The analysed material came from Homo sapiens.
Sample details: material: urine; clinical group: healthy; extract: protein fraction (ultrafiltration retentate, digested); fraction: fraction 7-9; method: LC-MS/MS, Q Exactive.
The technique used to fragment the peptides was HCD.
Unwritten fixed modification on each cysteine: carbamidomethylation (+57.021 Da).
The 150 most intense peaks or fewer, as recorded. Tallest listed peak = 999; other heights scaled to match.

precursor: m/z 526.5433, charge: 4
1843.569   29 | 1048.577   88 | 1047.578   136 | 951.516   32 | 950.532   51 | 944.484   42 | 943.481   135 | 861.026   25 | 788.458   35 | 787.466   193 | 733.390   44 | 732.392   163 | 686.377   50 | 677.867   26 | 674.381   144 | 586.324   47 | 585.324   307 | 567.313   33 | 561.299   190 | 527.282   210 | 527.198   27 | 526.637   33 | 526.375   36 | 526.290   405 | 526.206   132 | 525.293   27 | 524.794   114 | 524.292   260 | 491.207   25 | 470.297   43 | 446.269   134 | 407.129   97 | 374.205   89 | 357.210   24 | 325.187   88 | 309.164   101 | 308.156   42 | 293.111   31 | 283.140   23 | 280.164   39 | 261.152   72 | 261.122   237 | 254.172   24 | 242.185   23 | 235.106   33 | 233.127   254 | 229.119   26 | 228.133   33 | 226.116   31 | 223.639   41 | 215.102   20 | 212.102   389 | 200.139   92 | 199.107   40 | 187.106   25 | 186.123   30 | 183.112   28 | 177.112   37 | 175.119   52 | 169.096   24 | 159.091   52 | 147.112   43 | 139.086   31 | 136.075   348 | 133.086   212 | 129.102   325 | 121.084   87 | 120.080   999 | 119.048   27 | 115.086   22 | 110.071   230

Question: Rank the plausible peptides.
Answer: KLDLDFPNLPYLLDGKNK [99%]

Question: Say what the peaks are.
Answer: immonium F 120.080, immonium F M+1 121.084, y1-H2O 129.102, immonium Y 136.075, y1 147.112, internal GK 186.123, internal NL-CO 200.139, internal PN 212.102, y4++ 223.639, internal NL 228.133, internal LD 229.119, internal PY-CO 233.127, b2 242.185, internal PY 261.122, y2 261.152, internal PNL 325.187, b3 357.210, internal LPY 374.205, y4 446.269, b4 470.297, y9++ 524.292, y9++ M+1 524.794, y9++ M+2 525.293, y5 561.299, b5-H2O 567.313, b5 585.324, b5 M+1 586.324, y6 674.381, y12-NH3++ 677.867, y12++ 686.377, b6 732.392, b6 M+1 733.390, y7 787.466, b8 943.481, b8 M+1 944.484, y8 950.532, y9 1047.578, y9 M+1 1048.577

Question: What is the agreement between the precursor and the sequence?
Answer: Calc. m/z 526.5426, error +1.4 ppm.

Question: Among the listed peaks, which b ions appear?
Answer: b2, b3, b4, b5, b6 and b8.

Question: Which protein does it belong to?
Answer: Glutathione S-transferase Mu 3 (GSTM3, P21266), residues 56 to 73.